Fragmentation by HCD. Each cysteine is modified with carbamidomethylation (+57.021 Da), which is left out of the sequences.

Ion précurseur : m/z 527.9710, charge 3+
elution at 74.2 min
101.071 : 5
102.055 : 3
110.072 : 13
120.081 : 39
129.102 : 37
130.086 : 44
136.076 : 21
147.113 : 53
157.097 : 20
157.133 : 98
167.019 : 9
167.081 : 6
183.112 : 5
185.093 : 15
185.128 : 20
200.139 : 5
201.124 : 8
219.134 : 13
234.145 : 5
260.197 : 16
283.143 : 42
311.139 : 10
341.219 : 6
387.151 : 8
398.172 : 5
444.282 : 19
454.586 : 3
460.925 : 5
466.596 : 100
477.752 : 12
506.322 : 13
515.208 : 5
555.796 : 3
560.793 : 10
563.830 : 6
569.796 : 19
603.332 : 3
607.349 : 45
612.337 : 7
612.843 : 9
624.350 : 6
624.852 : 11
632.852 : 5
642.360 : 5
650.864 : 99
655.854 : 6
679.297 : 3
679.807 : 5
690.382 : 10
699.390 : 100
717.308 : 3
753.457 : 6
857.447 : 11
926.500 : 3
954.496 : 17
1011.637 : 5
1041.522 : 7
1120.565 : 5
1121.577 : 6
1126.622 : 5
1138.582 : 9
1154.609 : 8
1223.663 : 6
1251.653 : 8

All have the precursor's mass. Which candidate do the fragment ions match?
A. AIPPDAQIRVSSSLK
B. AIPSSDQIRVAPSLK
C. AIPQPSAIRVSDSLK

Pick B, AIPSSDQIRVAPSLK. Matched b and y ions by option: 5 for A, 10 for B and 5 for C.

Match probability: 99%
Fragment matches: y1 = 147.113 | y2 = 260.197 | y4 = 444.282 | y9 = 1011.637 | y9(2+) = 506.322 | y10(2+) = 563.830 | y11(2+) = 607.349 | y12(2+) = 650.864 | y13(2+) = 699.390 | y13(3+) = 466.596 | b2 = 185.128 | y1-18 = 129.102 | y1-17 = 130.086 | y7-17 = 753.457 | y13-18(2+) = 690.382 | a2 = 157.133 | internal PS-28 = 157.097 | internal PS-18 = 167.081 | internal SL-18 = 183.112 | internal PS = 185.093 | internal SL = 201.124 | internal PSSD = 387.151 | internal PSSDQ = 515.208 | immonium Q = 101.071